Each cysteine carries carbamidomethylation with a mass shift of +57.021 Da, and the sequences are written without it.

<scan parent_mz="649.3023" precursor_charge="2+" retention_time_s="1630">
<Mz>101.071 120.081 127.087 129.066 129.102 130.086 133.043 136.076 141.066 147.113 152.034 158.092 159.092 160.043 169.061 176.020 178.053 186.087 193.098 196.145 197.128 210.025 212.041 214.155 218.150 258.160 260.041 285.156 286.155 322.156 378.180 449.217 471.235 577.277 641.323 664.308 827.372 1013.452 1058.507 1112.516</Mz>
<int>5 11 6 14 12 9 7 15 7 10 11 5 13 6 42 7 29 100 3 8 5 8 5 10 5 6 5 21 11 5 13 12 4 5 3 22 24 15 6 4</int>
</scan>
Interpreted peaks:
y1: 147.113
y2: 218.150
y3: 378.180
y4: 449.217
y5: 577.277
y6: 664.308
y7: 827.372
y8: 1013.452
y9: 1112.516
b2: 186.087
b3: 285.156
b4: 471.235
y1-H2O: 129.102
y1-NH3: 130.086
b2-NH3: 169.061
a2: 158.092
VW-CO internal: 258.160
VW internal: 286.155
Imm-Q: 101.071
Imm-C(cam): 133.043
Imm-Y: 136.076
Imm-W: 159.092
Proposed peptides:
* GQVWYSQACAK (near certain)
Modifications: only the fixed ones
Formula: C57H84N16O17S
Calculated mass: 1296.5921 Da
Explained intensity: 70%
Cleavages seen: 9 of 10
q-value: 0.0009
Observed mass: 1296.590 Da

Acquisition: The origin of the sample is Macrostomum lignano. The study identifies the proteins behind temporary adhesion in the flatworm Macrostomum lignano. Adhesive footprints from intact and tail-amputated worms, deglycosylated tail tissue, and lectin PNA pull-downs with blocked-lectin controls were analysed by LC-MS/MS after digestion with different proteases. The sample: strain: DV1; material: adhesive footprints. Protease used: trypsin. Instrument and fragmentation method: Q Exactive, HCD.